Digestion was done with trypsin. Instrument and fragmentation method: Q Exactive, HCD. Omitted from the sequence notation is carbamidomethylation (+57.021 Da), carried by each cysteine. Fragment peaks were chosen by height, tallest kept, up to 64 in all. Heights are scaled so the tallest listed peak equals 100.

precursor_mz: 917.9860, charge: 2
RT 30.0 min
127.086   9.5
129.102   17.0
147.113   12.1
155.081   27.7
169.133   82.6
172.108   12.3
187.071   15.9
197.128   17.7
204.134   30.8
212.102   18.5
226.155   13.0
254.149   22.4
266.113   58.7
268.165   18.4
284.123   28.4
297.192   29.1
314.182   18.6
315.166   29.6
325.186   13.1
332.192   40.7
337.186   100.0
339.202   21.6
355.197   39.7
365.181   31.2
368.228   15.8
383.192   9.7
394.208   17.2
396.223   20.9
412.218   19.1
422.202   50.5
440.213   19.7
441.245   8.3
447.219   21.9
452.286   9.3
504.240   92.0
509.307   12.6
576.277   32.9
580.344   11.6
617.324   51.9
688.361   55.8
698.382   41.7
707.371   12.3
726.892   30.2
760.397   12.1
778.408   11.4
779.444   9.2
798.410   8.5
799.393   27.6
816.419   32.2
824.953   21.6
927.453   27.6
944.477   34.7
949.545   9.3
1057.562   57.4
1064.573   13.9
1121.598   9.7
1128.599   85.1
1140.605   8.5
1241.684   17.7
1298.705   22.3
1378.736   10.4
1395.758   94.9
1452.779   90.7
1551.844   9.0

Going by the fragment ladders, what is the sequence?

In neutral form, the 2+ precursor at m/z 917.9860 has a mass of 1833.957 Da.

Starting from water plus a proton (19.018), the y series reads from the C-terminus:
y1 147.113: +128.095 = K
y2 204.134: +57.021 = G
y3 332.192: +128.058 = Q
y4 447.219: +115.027 = D
y5 504.240: +57.021 = G
y6 617.324: +113.084 = L/I
y7 688.361: +71.037 = A
y8 816.419: +128.058 = Q
y9 944.477: +128.058 = Q
y10 1057.562: +113.085 = L/I
y11 1128.599: +71.037 = A
y12 1241.684: +113.085 = L/I
y13 1298.705: +57.021 = G
y14 1395.758: +97.053 = P
y15 1452.779: +57.021 = G
y16 1551.844: +99.065 = V
How far from the last y ion to MH+? 283.12 = tentatively P + W, order unknown

b series, reading in from the N-terminus, initial value a proton (1.007):
b(n) 187.071: +186.064 = tentatively W, or A + D, or E + G, order unknown
b(n) 284.123: +97.052 = P
b(n) 383.192: +99.069 = V
b(n) 440.213: +57.021 = G
b(n) 707.371: +267.158 = residues not identified by this step
b(n) 778.408: +71.037 = A

Partial sequence: [186.064 Da]PVGPGLALQQALGDQGK. Read L as L or I.

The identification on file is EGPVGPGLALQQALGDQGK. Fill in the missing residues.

186.064 Da is EG, whose residues add up to 186.064.
Peptide mass: 1833.958 Da (calculated).

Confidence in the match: high, 99%
Peaks accounted for: int(GP-CO) (127.086), y1-H2O (129.102), y1 (147.113), int(GP) (155.081), int(PV-CO) (169.133), b2 (187.071), int(PV) (197.128), y2 (204.134), int(GPG) (212.102), int(GPV) (254.149), b3-H2O (266.113), int(PGL) (268.165), b3 (284.123), y3-H2O (314.182), y3-NH3 (315.166), int(GPGL) (325.186), y3 (332.192), int(PGLA) (339.202), a4 (355.197), b4-H2O (365.181), b4 (383.192), a5 (412.218), b5-H2O (422.202), b5 (440.213), int(ALQQ) (441.245), y4 (447.219), int(PGLAL) (452.286), y5 (504.240), b7-H2O (576.277), int(PGLALQ) (580.344), y6 (617.324), y7 (688.361), y14++ (698.382), b8 (707.371), y15++ (726.892), b9-H2O (760.397), b9 (778.408), y8-H2O (798.410), y8-NH3 (799.393), y8 (816.419), y17++ (824.953), y9-NH3 (927.453), y9 (944.477), y10 (1057.562), y11 (1128.599), y12 (1241.684), y13 (1298.705), y14-NH3 (1378.736), y14 (1395.758), y15 (1452.779), y16 (1551.844)